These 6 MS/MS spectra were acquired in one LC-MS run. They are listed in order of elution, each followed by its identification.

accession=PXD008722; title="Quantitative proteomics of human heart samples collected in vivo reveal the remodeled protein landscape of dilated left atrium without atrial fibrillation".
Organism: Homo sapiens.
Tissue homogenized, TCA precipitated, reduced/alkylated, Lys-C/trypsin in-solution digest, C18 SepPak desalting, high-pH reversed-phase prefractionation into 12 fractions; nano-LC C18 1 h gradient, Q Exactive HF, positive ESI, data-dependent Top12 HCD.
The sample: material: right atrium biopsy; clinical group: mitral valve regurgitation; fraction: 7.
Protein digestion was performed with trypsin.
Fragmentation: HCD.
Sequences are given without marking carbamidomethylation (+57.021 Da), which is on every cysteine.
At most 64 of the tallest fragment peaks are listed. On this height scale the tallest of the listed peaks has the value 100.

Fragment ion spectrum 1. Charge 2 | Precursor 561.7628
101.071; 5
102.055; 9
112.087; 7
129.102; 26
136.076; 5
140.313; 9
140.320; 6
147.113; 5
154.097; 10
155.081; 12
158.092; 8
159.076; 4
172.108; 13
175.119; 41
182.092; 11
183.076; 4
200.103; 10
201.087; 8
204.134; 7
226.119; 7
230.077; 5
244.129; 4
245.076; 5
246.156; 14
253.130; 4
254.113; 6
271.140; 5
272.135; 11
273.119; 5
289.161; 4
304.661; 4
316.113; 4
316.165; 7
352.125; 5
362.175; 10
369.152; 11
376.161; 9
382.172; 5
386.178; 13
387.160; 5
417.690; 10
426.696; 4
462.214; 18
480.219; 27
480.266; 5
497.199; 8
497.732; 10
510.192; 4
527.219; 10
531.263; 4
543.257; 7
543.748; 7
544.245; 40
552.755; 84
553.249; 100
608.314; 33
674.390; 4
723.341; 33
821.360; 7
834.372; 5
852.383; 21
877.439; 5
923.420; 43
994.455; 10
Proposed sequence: QAAEDKSW[+31.9898]R (fairly high)
Modifications: dioxidation on W8; Theoretical neutral mass: 1121.5102 Da; Error: +0.8 ppm
Peak labels:
101.071; 5 "a1"
102.055; 9 "immonium E"
112.087; 7 "immonium R-NH3"
129.102; 26 "?"
136.076; 5 "?"
140.313; 9 "?"
140.320; 6 "?"
147.113; 5 "?"
154.097; 10 "?"
155.081; 12 "?"
158.092; 8 "y1-NH3"
159.076; 4 "?"
172.108; 13 "a2"
175.119; 41 "y1"
182.092; 11 "b2-H2O"
183.076; 4 "b2-NH3"
200.103; 10 "b2"
201.087; 8 "AE internal"
204.134; 7 "?"
226.119; 7 "?"
230.077; 5 "?"
244.129; 4 "DK internal"
245.076; 5 "ED internal"
246.156; 14 "?"
253.130; 4 "b3-H2O"
254.113; 6 "b3-NH3"
271.140; 5 "b3"
272.135; 11 "?"
273.119; 5 "?"
289.161; 4 "?"
304.661; 4 "y4++"
316.113; 4 "AED internal"
316.165; 7 "?"
352.125; 5 "?"
362.175; 10 "y5++"
369.152; 11 "?"
376.161; 9 "y2-NH3"
382.172; 5 "b4-H2O"
386.178; 13 "?"
387.160; 5 "?"
417.690; 10 "y6-H2O++"
426.696; 4 "y6++"
462.214; 18 "y7++"
480.219; 27 "y3"
480.266; 5 "?"
497.199; 8 "b5-H2O"
497.732; 10 "y8++"
510.192; 4 "?"
527.219; 10 "?"
531.263; 4 "?"
543.257; 7 "?"
543.748; 7 "?"
544.245; 40 "?"
552.755; 84 "p-H2O++"
553.249; 100 "p-NH3++"
608.314; 33 "y4"
674.390; 4 "?"
723.341; 33 "y5"
821.360; 7 "?"
834.372; 5 "y6-H2O"
852.383; 21 "y6"
877.439; 5 "?"
923.420; 43 "y7"
994.455; 10 "y8"

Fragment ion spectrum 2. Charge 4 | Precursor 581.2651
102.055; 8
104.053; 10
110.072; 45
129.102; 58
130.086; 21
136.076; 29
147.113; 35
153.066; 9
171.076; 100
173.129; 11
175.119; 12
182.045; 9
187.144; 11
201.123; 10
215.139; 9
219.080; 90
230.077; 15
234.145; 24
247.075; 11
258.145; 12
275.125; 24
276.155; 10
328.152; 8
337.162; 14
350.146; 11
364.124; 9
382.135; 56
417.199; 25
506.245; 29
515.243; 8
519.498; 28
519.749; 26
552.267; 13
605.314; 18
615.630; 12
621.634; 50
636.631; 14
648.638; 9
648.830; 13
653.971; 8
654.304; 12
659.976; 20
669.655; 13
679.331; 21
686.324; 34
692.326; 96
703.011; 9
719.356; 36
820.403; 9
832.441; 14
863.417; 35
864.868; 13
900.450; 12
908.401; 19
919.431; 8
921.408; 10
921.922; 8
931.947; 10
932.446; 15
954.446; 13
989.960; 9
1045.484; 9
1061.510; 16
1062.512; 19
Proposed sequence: DMPDHSEEKEQFRESELSK selected as M+1 (fairly high)
Modifications: none; Theoretical neutral mass: 2320.0278 Da; Source protein: Cardiomyopathy-associated protein 5 (CMYA5, Q8N3K9)
Peak labels:
102.055; 8 "immonium E"
104.053; 10 "immonium M"
110.072; 45 "immonium H"
129.102; 58 "y1-H2O"
130.086; 21 "y1-NH3"
136.076; 29 "?"
147.113; 35 "y1"
153.066; 9 "?"
171.076; 100 "?"
173.129; 11 "?"
175.119; 12 "?"
182.045; 9 "?"
187.144; 11 "?"
201.123; 10 "?"
215.139; 9 "?"
219.080; 90 "a2"
230.077; 15 "?"
234.145; 24 "y2"
247.075; 11 "b2"
258.145; 12 "?"
275.125; 24 "?"
276.155; 10 "?"
328.152; 8 "?"
337.162; 14 "?"
350.146; 11 "PDH internal"
364.124; 9 "?"
382.135; 56 "?"
417.199; 25 "SELS internal"
506.245; 29 "?"
515.243; 8 "EKEQ internal"
519.498; 28 "y17++++"
519.749; 26 "y17++++ isotope"
552.267; 13 "?"
605.314; 18 "?"
615.630; 12 "?"
621.634; 50 "y15+++"
636.631; 14 "?"
648.638; 9 "?"
648.830; 13 "?"
653.971; 8 "?"
654.304; 12 "?"
659.976; 20 "y16+++"
669.655; 13 "?"
679.331; 21 "?"
686.324; 34 "?"
692.326; 96 "y17+++"
703.011; 9 "?"
719.356; 36 "?"
820.403; 9 "?"
832.441; 14 "?"
863.417; 35 "y14++"
864.868; 13 "?"
900.450; 12 "?"
908.401; 19 "?"
919.431; 8 "?"
921.408; 10 "?"
921.922; 8 "?"
931.947; 10 "y15++"
932.446; 15 "y15++ isotope"
954.446; 13 "?"
989.960; 9 "?"
1045.484; 9 "?"
1061.510; 16 "?"
1062.512; 19 "?"

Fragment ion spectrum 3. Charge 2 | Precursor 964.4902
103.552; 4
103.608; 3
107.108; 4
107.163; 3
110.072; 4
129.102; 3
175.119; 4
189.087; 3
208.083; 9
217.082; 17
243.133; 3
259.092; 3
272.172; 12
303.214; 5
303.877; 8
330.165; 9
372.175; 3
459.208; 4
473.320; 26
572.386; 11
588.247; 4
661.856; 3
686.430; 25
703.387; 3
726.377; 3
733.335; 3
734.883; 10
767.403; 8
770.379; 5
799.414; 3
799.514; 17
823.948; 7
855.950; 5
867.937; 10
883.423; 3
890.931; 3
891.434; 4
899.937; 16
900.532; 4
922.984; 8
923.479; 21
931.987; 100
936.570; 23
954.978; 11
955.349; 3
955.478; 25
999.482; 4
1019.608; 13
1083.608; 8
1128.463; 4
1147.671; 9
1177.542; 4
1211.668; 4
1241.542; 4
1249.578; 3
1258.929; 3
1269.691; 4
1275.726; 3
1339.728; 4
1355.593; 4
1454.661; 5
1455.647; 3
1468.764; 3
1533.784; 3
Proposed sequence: SELEEQQM[+15.9949]HLNVGLRK selected as M+1 (high)
Modifications: oxidation on M8; Theoretical neutral mass: 1925.9629 Da; Source protein: Cytoplasmic dynein 1 heavy chain 1 (DYNC1H1, Q14204)
Peak labels:
103.552; 4 "?"
103.608; 3 "?"
107.108; 4 "?"
107.163; 3 "?"
110.072; 4 "immonium H"
129.102; 3 "y1-H2O"
175.119; 4 "?"
189.087; 3 "a2"
208.083; 9 "?"
217.082; 17 "b2"
243.133; 3 "EL internal"
259.092; 3 "EE internal"
272.172; 12 "?"
303.214; 5 "y2"
303.877; 8 "?"
330.165; 9 "b3"
372.175; 3 "ELE internal"
459.208; 4 "b4"
473.320; 26 "y4"
572.386; 11 "y5"
588.247; 4 "b5"
661.856; 3 "y11-NH3++"
686.430; 25 "y6"
703.387; 3 "?"
726.377; 3 "y12-NH3++"
733.335; 3 "?"
734.883; 10 "y12++"
767.403; 8 "?"
770.379; 5 "?"
799.414; 3 "y13++"
799.514; 17 "y7"
823.948; 7 "y14-CH4SO++"
855.950; 5 "y14++"
867.937; 10 "?"
883.423; 3 "?"
890.931; 3 "b15++"
891.434; 4 "b15++ isotope"
899.937; 16 "?"
900.532; 4 "?"
922.984; 8 "?"
923.479; 21 "?"
931.987; 100 "p-CH4SO++"
936.570; 23 "y8"
954.978; 11 "p-H2O++"
955.349; 3 "?"
955.478; 25 "p-NH3++"
999.482; 4 "?"
1019.608; 13 "y9-CH4SO"
1083.608; 8 "y9"
1128.463; 4 "b9"
1147.671; 9 "y10-CH4SO"
1177.542; 4 "b10-CH4SO"
1211.668; 4 "y10"
1241.542; 4 "b10"
1249.578; 3 "?"
1258.929; 3 "?"
1269.691; 4 "?"
1275.726; 3 "y11-CH4SO"
1339.728; 4 "y11"
1355.593; 4 "b11"
1454.661; 5 "b12"
1455.647; 3 "?"
1468.764; 3 "y12"
1533.784; 3 "?"

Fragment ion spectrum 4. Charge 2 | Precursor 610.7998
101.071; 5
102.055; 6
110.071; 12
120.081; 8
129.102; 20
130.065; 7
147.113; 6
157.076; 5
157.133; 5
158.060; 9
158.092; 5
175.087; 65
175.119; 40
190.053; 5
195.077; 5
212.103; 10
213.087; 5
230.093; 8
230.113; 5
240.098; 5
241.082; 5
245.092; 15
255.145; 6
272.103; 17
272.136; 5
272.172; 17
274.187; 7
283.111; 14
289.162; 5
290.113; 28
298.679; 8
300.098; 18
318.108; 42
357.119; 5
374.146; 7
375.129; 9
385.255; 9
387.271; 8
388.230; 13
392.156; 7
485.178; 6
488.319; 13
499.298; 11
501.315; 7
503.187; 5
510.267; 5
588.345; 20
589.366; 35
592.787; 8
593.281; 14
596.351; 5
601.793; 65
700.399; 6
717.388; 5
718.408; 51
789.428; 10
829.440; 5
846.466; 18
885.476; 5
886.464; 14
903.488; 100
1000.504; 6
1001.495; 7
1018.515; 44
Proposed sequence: W[+15.9949]DGQETTLVR (fairly high)
Modifications: oxidation on W1; Theoretical neutral mass: 1219.5833 Da; Error: +1.4 ppm; Source protein: Fatty acid-binding protein, heart (FABP3, P05413)
Peak labels:
101.071; 5 "immonium Q"
102.055; 6 "immonium E"
110.071; 12 "?"
120.081; 8 "?"
129.102; 20 "?"
130.065; 7 "?"
147.113; 6 "?"
157.076; 5 "?"
157.133; 5 "?"
158.060; 9 "?"
158.092; 5 "y1-NH3"
175.087; 65 "a1"
175.119; 40 "y1"
190.053; 5 "?"
195.077; 5 "?"
212.103; 10 "?"
213.087; 5 "?"
230.093; 8 "?"
230.113; 5 "?"
240.098; 5 "?"
241.082; 5 "?"
245.092; 15 "?"
255.145; 6 "?"
272.103; 17 "?"
272.136; 5 "?"
272.172; 17 "?"
274.187; 7 "y2"
283.111; 14 "?"
289.162; 5 "?"
290.113; 28 "a2"
298.679; 8 "?"
300.098; 18 "b2-H2O"
318.108; 42 "b2"
357.119; 5 "b3-H2O"
374.146; 7 "?"
375.129; 9 "b3"
385.255; 9 "?"
387.271; 8 "y3"
388.230; 13 "?"
392.156; 7 "?"
485.178; 6 "b4-H2O"
488.319; 13 "y4"
499.298; 11 "?"
501.315; 7 "?"
503.187; 5 "b4"
510.267; 5 "?"
588.345; 20 "?"
589.366; 35 "y5"
592.787; 8 "?"
593.281; 14 "?"
596.351; 5 "?"
601.793; 65 "p-H2O++"
700.399; 6 "y6-H2O"
717.388; 5 "?"
718.408; 51 "y6"
789.428; 10 "?"
829.440; 5 "y7-NH3"
846.466; 18 "y7"
885.476; 5 "y8-H2O"
886.464; 14 "y8-NH3"
903.488; 100 "y8"
1000.504; 6 "y9-H2O"
1001.495; 7 "y9-NH3"
1018.515; 44 "y9"

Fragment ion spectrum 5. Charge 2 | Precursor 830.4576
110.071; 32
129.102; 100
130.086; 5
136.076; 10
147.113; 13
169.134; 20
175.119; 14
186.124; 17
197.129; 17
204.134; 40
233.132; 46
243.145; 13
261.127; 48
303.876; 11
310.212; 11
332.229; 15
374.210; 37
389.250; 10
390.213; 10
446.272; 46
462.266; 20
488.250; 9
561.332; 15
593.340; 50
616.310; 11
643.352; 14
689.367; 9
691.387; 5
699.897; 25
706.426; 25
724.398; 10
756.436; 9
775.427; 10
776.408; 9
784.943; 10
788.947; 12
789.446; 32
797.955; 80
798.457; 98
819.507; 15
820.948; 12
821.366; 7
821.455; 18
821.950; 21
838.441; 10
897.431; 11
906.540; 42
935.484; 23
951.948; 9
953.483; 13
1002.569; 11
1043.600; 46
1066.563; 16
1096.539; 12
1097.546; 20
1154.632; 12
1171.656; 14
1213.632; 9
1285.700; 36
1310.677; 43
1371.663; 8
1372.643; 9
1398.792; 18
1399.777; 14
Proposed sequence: M[+15.9949]LLNQHSLLFGGKGK selected as M+1 (high)
Modifications: oxidation on M1; Theoretical neutral mass: 1657.8974 Da; Source protein: [Pyruvate dehydrogenase (acetyl-transferring)] kinase isozyme 1, mitochondrial (PDK1, Q15118)
Peak labels:
110.071; 32 "immonium H"
129.102; 100 "y1-H2O"
130.086; 5 "y1-NH3"
136.076; 10 "?"
147.113; 13 "y1"
169.134; 20 "?"
175.119; 14 "?"
186.124; 17 "y2-H2O"
197.129; 17 "b2-CH4SO"
204.134; 40 "y2"
233.132; 46 "a2"
243.145; 13 "GGK internal"
261.127; 48 "b2"
303.876; 11 "?"
310.212; 11 "b3-CH4SO"
332.229; 15 "y3"
374.210; 37 "b3"
389.250; 10 "y4"
390.213; 10 "FGGK internal"
446.272; 46 "y5"
462.266; 20 "?"
488.250; 9 "b4"
561.332; 15 "?"
593.340; 50 "y6"
616.310; 11 "b5"
643.352; 14 "y12++"
689.367; 9 "b6-CH4SO"
691.387; 5 "y13-NH3++"
699.897; 25 "y13++"
706.426; 25 "y7"
724.398; 10 "?"
756.436; 9 "y14++"
775.427; 10 "?"
776.408; 9 "b7-CH4SO"
784.943; 10 "?"
788.947; 12 "?"
789.446; 32 "?"
797.955; 80 "p-CH4SO++"
798.457; 98 "p-CH4SO++ isotope"
819.507; 15 "y8"
820.948; 12 "p-H2O++"
821.366; 7 "?"
821.455; 18 "p-H2O++ isotope"
821.950; 21 "p-H2O++ 2nd isotope"
838.441; 10 "?"
897.431; 11 "?"
906.540; 42 "y9"
935.484; 23 "b8-H2O"
951.948; 9 "?"
953.483; 13 "b8"
1002.569; 11 "b9-CH4SO"
1043.600; 46 "y10"
1066.563; 16 "b9"
1096.539; 12 "?"
1097.546; 20 "?"
1154.632; 12 "y11-NH3"
1171.656; 14 "y11"
1213.632; 9 "b10"
1285.700; 36 "y12"
1310.677; 43 "?"
1371.663; 8 "?"
1372.643; 9 "?"
1398.792; 18 "y13"
1399.777; 14 "?"

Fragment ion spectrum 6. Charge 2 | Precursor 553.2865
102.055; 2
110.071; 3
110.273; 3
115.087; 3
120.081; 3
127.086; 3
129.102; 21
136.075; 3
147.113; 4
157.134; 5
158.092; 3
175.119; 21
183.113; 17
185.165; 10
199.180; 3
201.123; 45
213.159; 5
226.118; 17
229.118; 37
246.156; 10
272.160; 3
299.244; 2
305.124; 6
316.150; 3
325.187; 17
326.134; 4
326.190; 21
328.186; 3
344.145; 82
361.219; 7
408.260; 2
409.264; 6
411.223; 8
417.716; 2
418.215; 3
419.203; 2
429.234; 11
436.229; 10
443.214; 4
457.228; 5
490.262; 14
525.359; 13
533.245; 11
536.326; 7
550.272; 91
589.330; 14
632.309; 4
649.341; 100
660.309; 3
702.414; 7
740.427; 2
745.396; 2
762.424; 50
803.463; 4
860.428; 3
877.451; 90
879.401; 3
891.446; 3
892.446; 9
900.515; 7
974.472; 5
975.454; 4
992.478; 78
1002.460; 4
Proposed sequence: LDDLVNW[+3.9949]AR (fairly high)
Modifications: oxidation to kynurenine on W7; Theoretical neutral mass: 1104.5564 Da; Error: +1.9 ppm; Source protein: NADH dehydrogenase [ubiquinone] iron-sulfur protein 7, mitochondrial (NDUFS7, O75251)
Peak labels:
102.055; 2 "?"
110.071; 3 "?"
110.273; 3 "?"
115.087; 3 "?"
120.081; 3 "?"
127.086; 3 "?"
129.102; 21 "?"
136.075; 3 "?"
147.113; 4 "?"
157.134; 5 "?"
158.092; 3 "y1-NH3"
175.119; 21 "y1"
183.113; 17 "?"
185.165; 10 "LV-CO internal"
199.180; 3 "?"
201.123; 45 "a2"
213.159; 5 "LV internal"
226.118; 17 "?"
229.118; 37 "b2"
246.156; 10 "y2"
272.160; 3 "?"
299.244; 2 "?"
305.124; 6 "NW[+3.9949] internal"
316.150; 3 "a3"
325.187; 17 "?"
326.134; 4 "b3-H2O"
326.190; 21 "?"
328.186; 3 "DLV internal"
344.145; 82 "b3"
361.219; 7 "?"
408.260; 2 "?"
409.264; 6 "?"
411.223; 8 "?"
417.716; 2 "?"
418.215; 3 "?"
419.203; 2 "y3-NH3"
429.234; 11 "a4"
436.229; 10 "y3"
443.214; 4 "DDLV internal"
457.228; 5 "b4"
490.262; 14 "?"
525.359; 13 "?"
533.245; 11 "y4-NH3"
536.326; 7 "?"
550.272; 91 "y4"
589.330; 14 "?"
632.309; 4 "y5-NH3"
649.341; 100 "y5"
660.309; 3 "?"
702.414; 7 "?"
740.427; 2 "?"
745.396; 2 "y6-NH3"
762.424; 50 "y6"
803.463; 4 "?"
860.428; 3 "?"
877.451; 90 "y7"
879.401; 3 "?"
891.446; 3 "?"
892.446; 9 "?"
900.515; 7 "?"
974.472; 5 "y8-H2O"
975.454; 4 "y8-NH3"
992.478; 78 "y8"
1002.460; 4 "?"